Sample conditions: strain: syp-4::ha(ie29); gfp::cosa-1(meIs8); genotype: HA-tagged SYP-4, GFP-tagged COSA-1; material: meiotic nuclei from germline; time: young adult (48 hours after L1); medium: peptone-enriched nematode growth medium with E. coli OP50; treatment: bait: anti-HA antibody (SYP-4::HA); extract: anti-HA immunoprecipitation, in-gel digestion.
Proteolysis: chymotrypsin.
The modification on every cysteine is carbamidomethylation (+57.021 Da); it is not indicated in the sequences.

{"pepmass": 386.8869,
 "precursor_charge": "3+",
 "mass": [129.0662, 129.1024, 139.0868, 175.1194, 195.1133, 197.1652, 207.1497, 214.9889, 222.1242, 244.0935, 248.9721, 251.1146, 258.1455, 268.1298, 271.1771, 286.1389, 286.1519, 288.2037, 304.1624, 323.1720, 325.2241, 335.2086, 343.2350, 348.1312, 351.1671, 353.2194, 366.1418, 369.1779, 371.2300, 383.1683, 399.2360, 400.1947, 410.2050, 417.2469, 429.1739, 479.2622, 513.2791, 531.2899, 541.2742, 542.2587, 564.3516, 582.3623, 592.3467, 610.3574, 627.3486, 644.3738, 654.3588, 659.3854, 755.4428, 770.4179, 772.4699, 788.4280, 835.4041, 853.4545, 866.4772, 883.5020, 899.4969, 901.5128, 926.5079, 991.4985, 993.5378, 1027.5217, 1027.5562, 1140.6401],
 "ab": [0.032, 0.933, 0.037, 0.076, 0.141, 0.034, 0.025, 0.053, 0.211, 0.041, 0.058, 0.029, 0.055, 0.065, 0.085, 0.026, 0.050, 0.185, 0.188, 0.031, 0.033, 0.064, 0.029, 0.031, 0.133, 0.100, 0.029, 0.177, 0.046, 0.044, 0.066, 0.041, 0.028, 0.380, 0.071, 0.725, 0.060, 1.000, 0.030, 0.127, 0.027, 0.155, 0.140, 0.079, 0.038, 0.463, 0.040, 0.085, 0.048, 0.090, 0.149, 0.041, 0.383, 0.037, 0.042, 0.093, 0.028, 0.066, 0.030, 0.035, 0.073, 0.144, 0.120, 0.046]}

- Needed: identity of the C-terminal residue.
  It is leucine or isoleucine (L/I).

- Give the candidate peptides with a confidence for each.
  EKEKLNERL (confidence 0.99)

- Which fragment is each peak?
  * 258.1455 = b2
* 271.1771 = y2-NH3
* 288.2037 = y2
* 353.2194 = internal-EKL-H2O
* 369.1779 = b3-H2O
* 371.2300 = internal-EKL
* 399.2360 = y3-H2O
* 400.1947 = internal-NER
* 417.2469 = y3
* 513.2791 = y4-H2O
* 531.2899 = y4
* 610.3574 = b5-H2O
* 627.3486 = y5-NH3
* 644.3738 = y5
* 755.4428 = y6-NH3
* 772.4699 = y6
* 883.5020 = y7-H2O
* 901.5128 = y7
* 1027.5562 = b8

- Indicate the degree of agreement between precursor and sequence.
  Computed m/z 386.8874, giving -1.3 ppm error.

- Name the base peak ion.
  The ion observed at m/z 531.2899 is y4. It represents the last 4 residues (NERL), charge 1+.

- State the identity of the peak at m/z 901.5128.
  The signal at m/z 901.5128 corresponds to y7, namely the last 7 residues (EKLNERL), charge 1+.